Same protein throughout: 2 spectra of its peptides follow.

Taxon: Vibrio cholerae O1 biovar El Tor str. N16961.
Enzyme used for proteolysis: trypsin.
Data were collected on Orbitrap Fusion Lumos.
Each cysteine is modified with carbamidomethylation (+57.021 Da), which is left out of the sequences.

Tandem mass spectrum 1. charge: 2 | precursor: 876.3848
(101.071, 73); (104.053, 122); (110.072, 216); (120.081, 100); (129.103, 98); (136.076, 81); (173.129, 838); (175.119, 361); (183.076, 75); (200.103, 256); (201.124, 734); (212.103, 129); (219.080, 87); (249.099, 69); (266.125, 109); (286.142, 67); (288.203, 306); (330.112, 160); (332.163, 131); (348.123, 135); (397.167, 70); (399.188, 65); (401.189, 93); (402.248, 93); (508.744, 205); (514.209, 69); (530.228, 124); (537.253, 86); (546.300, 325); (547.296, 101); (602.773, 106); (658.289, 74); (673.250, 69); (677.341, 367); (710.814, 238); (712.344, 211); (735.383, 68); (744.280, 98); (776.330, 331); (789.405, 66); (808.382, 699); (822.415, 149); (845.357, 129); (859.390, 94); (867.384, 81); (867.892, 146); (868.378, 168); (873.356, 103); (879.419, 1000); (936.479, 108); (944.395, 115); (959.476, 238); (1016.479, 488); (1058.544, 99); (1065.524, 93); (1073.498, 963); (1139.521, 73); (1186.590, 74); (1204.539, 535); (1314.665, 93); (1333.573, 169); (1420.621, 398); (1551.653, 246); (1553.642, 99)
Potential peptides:
1. TVMSEMGHAMMGSGVAR (99%)
Explained peaks:
879.419,y9
1073.498,y11
173.129,a2
201.124,b2
808.382,y8
1204.539,y12
1016.479,y10
1420.621,y14
677.341,y7
175.119,y1
776.330,y15++
546.300,y6
1551.653,y15
710.814,y14++
110.072,immonium H
508.744,y10++
1333.573,y13
330.112,int(MSE-H2O)
867.892,precursor-H2O++ M+1
348.123,int(MSE)
332.163,b3
530.228,b5-H2O
104.053,immonium M
944.395,b9
266.125,int(GHA)
602.773,y12++
873.356,b8
402.248,y4
401.189,b4-H2O
219.080,int(MS)
537.253,y11++
867.384,precursor-H2O++
658.289,y13-H2O++
397.167,int(MGHA)

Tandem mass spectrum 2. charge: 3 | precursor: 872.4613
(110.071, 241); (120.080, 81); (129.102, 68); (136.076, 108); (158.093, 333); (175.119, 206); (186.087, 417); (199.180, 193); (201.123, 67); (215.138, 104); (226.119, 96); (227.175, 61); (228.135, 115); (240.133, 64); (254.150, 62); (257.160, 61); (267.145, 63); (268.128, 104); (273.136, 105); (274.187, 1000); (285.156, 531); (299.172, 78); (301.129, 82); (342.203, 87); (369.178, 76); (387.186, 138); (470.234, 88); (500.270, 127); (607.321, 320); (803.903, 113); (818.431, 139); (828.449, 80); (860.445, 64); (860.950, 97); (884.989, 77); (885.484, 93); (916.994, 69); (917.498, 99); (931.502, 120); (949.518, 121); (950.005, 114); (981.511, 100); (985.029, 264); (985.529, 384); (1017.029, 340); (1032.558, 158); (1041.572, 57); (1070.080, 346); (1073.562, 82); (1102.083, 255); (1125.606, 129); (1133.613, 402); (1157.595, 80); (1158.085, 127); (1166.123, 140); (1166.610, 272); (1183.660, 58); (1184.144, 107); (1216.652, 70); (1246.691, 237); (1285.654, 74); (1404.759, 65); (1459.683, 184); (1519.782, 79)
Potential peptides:
1. NAVQGIAELITRPGM[+15.9949]INVDFADVR (98%)
Explained peaks:
274.187,y2
285.156,b3
186.087,b2
985.529,y18-CH4SO++ M+1
1070.080,y20-CH4SO++
1017.029,y18++
158.093,a2
607.321,y5
985.029,y18-CH4SO++
1102.083,y20++
175.119,y1
199.180,int(LI-CO)
228.135,int(VQ)
803.903,y14++
268.128,b3-NH3
215.138,int(IT)
981.511,y17++
917.498,y16++ M+1
860.950,y15++ M+1
885.484,y16-CH4SO++ M+1
470.234,b5
1073.562,y19++
120.080,immonium F
1157.595,y21-NH3++
828.449,y15-CH4SO++
299.172,int(AVQ)
884.989,y16-CH4SO++
1285.654,y12-CH4SO
916.994,y16++
860.445,y15++
267.145,b3-H2O
227.175,int(LI)
257.160,a3
1041.572,y19-CH4SO++

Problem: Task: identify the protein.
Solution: Cell division protein FtsZ (ftsZ, Q9KPH1).

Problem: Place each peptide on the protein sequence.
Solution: NAVQGIAELITRPGMINVDFADVR (192-215), TVMSEMGHAMMGSGVAR (216-232).

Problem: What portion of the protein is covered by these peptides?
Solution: Of the 398 residues in the protein, the peptides cover 41, or 10%.